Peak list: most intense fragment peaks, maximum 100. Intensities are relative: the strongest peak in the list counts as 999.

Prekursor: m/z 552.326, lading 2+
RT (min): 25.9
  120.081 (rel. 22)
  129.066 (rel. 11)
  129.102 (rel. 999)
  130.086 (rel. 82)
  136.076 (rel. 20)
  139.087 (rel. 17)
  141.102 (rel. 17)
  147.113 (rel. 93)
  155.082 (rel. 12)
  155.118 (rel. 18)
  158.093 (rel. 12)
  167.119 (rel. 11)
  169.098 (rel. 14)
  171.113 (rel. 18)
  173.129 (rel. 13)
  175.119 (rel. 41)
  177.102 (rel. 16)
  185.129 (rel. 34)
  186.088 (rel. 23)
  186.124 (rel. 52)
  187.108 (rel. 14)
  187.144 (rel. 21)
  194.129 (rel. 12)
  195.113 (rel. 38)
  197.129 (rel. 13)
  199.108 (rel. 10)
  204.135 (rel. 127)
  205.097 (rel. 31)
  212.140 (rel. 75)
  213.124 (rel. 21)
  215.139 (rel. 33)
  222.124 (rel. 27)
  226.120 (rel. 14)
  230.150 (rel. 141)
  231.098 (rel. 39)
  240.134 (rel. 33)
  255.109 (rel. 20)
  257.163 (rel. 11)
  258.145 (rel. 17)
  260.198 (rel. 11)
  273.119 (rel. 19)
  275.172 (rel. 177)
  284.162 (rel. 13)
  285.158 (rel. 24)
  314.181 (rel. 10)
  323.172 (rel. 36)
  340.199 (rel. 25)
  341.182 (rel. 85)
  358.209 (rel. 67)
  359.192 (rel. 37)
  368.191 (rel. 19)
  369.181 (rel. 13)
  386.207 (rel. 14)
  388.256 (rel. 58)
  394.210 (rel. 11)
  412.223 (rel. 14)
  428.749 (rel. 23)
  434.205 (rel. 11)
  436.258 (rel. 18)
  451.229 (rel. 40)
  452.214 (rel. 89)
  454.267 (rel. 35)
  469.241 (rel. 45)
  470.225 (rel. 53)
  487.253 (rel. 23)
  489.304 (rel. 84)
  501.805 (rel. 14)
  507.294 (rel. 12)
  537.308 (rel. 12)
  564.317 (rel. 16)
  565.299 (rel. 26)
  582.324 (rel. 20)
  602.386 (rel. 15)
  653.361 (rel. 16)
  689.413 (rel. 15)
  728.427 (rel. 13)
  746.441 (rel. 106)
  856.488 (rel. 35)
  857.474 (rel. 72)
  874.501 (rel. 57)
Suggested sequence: TKQGSITIAGK (almost certain, 99%)
Elemental formula: C47H86N14O16 | Bond coverage: 9 of 10 | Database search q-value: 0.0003 | Taxon: Treponema denticola | Measured neutral mass: 1102.637 Da
Ions assigned:
m/z 129.10: y1-H2O
m/z 130.09: y1-NH3
m/z 147.11: y1
m/z 186.12: y2-H2O
m/z 187.11: y2-NH3
m/z 204.14: y2
m/z 212.14: b2-H2O
m/z 213.12: b2-NH3
m/z 230.15: b2
m/z 255.11: int QGS-H2O
m/z 257.16: y3-H2O
m/z 258.15: y3-NH3
m/z 273.12: int QGS
m/z 275.17: y3
m/z 314.18: int KQG
m/z 340.20: b3-H2O
m/z 341.18: b3-NH3
m/z 358.21: b3
m/z 359.19: int GSIT
m/z 386.21: int QGSI
m/z 388.26: y4
m/z 428.75: y9-H2O^2
m/z 489.30: y5
m/z 501.81: y10^2
m/z 602.39: y6
m/z 728.43: y8-H2O
m/z 746.44: y8
m/z 856.49: y9-H2O
m/z 857.47: y9-NH3
m/z 874.50: y9

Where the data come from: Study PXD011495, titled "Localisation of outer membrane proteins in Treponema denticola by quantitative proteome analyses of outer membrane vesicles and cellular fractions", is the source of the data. The sample was taken from Treponema denticola ATCC 35405. The sample: strain: ATCC 35405. The sample was digested using trypsin. Instrument used: Q Exactive. Fragmentation used: HCD.